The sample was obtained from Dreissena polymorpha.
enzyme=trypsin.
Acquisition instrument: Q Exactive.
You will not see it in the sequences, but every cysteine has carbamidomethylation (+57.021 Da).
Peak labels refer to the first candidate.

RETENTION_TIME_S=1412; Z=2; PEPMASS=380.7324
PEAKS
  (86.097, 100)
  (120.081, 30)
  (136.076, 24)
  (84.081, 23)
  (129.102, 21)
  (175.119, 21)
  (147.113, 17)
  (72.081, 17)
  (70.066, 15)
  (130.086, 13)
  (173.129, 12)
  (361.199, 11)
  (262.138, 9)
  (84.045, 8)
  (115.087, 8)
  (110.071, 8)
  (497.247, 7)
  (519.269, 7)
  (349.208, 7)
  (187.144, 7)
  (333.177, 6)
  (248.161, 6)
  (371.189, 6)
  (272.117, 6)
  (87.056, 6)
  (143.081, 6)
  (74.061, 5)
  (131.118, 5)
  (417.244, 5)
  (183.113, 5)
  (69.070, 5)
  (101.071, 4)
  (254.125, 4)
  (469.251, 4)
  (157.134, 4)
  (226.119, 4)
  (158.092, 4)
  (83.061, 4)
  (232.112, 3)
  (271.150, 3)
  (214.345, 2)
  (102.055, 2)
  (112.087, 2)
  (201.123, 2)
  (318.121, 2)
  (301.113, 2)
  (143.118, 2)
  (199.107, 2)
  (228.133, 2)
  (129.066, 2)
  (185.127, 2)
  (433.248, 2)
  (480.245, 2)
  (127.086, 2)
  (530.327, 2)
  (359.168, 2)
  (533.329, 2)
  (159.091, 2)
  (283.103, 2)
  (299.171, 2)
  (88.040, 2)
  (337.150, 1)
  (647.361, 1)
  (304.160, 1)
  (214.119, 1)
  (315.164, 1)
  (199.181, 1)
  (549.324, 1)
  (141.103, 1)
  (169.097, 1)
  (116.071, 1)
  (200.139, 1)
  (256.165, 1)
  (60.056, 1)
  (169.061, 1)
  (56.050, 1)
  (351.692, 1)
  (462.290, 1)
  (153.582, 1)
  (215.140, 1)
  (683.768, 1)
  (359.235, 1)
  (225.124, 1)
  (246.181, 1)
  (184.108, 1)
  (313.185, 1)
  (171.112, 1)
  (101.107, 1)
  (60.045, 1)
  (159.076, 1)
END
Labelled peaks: 147.11 is y1 +K, 248.16 is y2 +T, 349.21 is y3 +T, 462.29 is y4 +L, 533.33 is y5 +A, 228.13 is b2 +IN, 299.17 is b3 +A, 129.10 is y1-H2O, 130.09 is y1-NH3, 200.14 is a2, 74.06 is Imm-T, 84.08 is Imm-K-NH3, 86.10 is Imm-L/I, 87.06 is Imm-N, 101.11 is Imm-K
Proposed peptide: INALTTK, 99%
Modified residues: none | Formula: C33H61N9O11 | Calculated mass: 759.4491 Da | Explained intensity: 38% | Cleavages seen: 5 of 6 | Source protein: LIM zinc-binding domain-containing protein (DPMN_157902, A0A9D4ELF1) | Protein positions: 541-547 | Neutral mass: 759.450 Da